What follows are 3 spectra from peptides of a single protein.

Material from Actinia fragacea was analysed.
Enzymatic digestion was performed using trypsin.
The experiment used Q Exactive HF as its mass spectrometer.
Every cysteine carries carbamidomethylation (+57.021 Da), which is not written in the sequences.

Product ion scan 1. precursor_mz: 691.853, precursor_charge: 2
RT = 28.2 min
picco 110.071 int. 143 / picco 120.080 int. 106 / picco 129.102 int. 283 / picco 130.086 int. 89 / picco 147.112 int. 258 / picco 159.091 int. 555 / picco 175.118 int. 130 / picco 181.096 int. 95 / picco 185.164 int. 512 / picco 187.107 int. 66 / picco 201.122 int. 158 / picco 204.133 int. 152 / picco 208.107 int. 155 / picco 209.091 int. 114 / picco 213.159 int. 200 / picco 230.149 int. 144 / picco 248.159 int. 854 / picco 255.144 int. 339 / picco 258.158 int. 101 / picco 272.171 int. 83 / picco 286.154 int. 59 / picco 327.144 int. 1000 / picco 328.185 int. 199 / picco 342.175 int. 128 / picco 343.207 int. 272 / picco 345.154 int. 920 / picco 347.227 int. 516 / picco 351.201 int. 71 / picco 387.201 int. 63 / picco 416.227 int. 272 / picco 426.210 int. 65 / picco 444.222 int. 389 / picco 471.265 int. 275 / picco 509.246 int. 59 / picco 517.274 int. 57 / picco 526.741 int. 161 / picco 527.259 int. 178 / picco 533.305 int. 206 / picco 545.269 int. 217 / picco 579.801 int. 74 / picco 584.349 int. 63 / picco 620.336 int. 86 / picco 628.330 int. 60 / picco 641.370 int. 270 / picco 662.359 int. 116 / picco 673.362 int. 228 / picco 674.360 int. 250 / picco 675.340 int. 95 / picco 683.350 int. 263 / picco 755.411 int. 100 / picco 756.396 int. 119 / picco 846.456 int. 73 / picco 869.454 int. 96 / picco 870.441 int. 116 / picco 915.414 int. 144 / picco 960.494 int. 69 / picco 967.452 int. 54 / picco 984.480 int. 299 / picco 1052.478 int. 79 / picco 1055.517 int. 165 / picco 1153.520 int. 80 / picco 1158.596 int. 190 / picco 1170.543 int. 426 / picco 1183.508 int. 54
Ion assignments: 175.12 -> y1 +R | 343.21 -> y3 +PA | 471.27 -> y5 +GA | 584.35 -> y6 +L | 641.37 -> y7 +G | 755.41 -> y8 +N | 870.44 -> y9 +D | 984.48 -> y10 +N | 1055.52 -> y11 +A | 1170.54 -> y12 +N[Deamidated] | 213.16 -> b2 +LV | 328.19 -> b3 +N[Deamidated] | 967.45 -> y10-NH3 | 1153.52 -> y12-NH3 | 185.16 -> a2 | 342.18 -> NGLG internal
Best match: LVN[Deamidated]ANDNGLGAPAR
Confidence: firm, 98%
Other candidates: none close

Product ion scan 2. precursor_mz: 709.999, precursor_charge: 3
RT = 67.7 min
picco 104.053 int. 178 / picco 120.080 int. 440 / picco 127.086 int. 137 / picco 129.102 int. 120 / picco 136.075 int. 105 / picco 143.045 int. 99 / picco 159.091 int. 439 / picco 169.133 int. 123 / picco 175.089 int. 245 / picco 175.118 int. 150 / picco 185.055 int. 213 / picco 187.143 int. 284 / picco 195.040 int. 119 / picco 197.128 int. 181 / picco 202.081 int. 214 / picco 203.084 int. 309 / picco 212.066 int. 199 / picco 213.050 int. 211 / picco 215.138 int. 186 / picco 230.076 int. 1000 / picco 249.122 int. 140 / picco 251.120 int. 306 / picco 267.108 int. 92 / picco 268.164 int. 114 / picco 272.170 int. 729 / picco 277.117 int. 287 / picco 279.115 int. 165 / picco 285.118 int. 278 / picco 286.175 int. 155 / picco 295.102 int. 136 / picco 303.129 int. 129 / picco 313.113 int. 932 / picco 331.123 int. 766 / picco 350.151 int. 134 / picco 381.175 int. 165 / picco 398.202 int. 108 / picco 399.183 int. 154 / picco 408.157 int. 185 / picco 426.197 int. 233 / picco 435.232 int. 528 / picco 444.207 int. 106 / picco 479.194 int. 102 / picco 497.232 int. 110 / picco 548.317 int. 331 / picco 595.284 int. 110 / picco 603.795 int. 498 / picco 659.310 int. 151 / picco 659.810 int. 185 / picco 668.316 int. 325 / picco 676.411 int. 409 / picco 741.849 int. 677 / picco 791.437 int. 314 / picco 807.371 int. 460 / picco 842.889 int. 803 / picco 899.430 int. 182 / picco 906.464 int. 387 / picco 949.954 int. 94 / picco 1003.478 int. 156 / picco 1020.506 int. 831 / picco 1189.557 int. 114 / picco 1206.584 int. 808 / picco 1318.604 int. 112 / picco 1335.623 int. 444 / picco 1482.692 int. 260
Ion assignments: 175.12 -> y1 +R | 272.17 -> y2 +P | 435.23 -> y3 +Y | 548.32 -> y4 +L | 676.41 -> y5 +K | 791.44 -> y6 +D | 906.46 -> y7 +D | 1020.51 -> y8 +N | 1206.58 -> y9 +W | 603.80 -> y9²⁺ | 1335.62 -> y10 +E | 668.32 -> y10²⁺ | 1482.69 -> y11 +F | 741.85 -> y11²⁺ | 807.37 -> y12²⁺ +M | 842.89 -> y13²⁺ +A | 899.43 -> y14²⁺ +L | 949.95 -> y15²⁺ +T | 230.08 -> b2 +DN | 331.12 -> b3 +T | 444.21 -> b4 +L | 1003.48 -> y8-NH3 | 1189.56 -> y9-NH3 | 595.28 -> y9-NH3²⁺ | 1318.60 -> y10-NH3 | 659.31 -> y10-H2O²⁺ | 212.07 -> b2-H2O | 213.05 -> b2-NH3 | 313.11 -> b3-H2O | 426.20 -> b4-H2O | 497.23 -> b5-H2O | 202.08 -> a2 | 303.13 -> a3 | 175.09 -> AM-CO internal | 187.14 -> TL-CO internal | 197.13 -> TL-H2O internal | 203.08 -> AM internal | 215.14 -> TL internal | 249.12 -> FE-CO internal | 251.12 -> MF-CO internal | 268.16 -> TLA-H2O internal | 277.12 -> FE internal | 279.12 -> MF internal | 286.18 -> TLA internal | 350.15 -> AMF internal | 408.16 -> MFE internal | 479.19 -> AMFE internal | 104.05 -> imm M | 120.08 -> imm F | 136.08 -> imm Y | 159.09 -> imm W | 659.81 -> y10-H2O²⁺ M+1
Best match: DNTLAMFEWNDDKLYPR
Confidence: firm, 99%
Other candidates: none close

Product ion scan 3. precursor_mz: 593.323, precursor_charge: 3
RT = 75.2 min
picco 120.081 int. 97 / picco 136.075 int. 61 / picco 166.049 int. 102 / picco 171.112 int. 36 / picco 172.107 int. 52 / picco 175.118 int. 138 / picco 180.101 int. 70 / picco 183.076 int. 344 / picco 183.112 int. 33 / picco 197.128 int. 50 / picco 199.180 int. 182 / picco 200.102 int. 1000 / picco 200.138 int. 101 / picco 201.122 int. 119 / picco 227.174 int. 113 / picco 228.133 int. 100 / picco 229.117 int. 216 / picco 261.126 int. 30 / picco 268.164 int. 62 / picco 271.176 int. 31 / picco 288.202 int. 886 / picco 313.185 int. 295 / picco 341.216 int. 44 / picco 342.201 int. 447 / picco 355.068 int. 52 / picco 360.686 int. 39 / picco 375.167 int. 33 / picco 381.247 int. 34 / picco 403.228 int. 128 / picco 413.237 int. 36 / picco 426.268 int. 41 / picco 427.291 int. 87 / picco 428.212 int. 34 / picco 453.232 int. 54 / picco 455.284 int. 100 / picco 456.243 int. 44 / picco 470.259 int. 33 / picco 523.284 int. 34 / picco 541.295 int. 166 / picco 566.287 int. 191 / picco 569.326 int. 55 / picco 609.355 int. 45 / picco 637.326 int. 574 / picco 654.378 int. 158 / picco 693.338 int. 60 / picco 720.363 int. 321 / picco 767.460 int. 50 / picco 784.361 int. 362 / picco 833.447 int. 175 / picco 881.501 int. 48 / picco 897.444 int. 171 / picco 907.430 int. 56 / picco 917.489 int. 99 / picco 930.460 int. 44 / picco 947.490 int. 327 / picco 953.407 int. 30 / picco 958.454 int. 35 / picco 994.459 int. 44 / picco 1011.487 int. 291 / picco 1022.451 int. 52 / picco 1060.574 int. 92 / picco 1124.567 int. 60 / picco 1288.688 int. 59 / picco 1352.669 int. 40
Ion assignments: 175.12 -> y1 +R | 288.20 -> y2 +L | 403.23 -> y3 +D | 566.29 -> y4 +Y | 637.33 -> y5 +A | 784.36 -> y6 +M[Oxidation] | 897.44 -> y7 +L | 1011.49 -> y8 +N | 1124.57 -> y9 +I | 1352.67 -> y11 +DL | 200.10 -> b2 +AQ | 313.19 -> b3 +I | 426.27 -> b4 +L | 541.30 -> b5 +D | 654.38 -> b6 +L | 767.46 -> b7 +I | 881.50 -> b8 +N | 271.18 -> y2-NH3 | 720.36 -> y6-CH4SO | 833.45 -> y7-CH4SO | 947.49 -> y8-CH4SO | 994.46 -> y8-NH3 | 1060.57 -> y9-CH4SO | 1288.69 -> y11-CH4SO | 183.08 -> b2-NH3 | 523.28 -> b5-H2O | 172.11 -> a2 | 199.18 -> IL-CO internal | 200.14 -> IN-CO internal | 201.12 -> LD-CO internal | 227.17 -> IL internal | 228.13 -> IN internal | 229.12 -> LD internal | 261.13 -> LM[Oxidation] internal | 341.22 -> LIN internal | 342.20 -> ILD internal | 375.17 -> NLM[Oxidation] internal | 455.28 -> ILDL internal | 456.24 -> DLIN internal | 470.26 -> QILD internal | 136.08 -> imm Y
Best match: AQILDLINLM[Oxidation]AYDLR
Confidence: firm, 99%
Other candidates: none close

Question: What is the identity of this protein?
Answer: Acidic mammalian chitinase-like (LOC116307680, A0A6P8J1N3, Actinia tenebrosa).

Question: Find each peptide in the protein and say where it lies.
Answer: DNTLAMFEWNDDKLYPR (61-77), AQILDLINLMAYDLR (204-218), LVNANDNGLGAPAR (271-284).

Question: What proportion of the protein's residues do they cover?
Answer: They account for 46 of the protein's 453 residues (10%).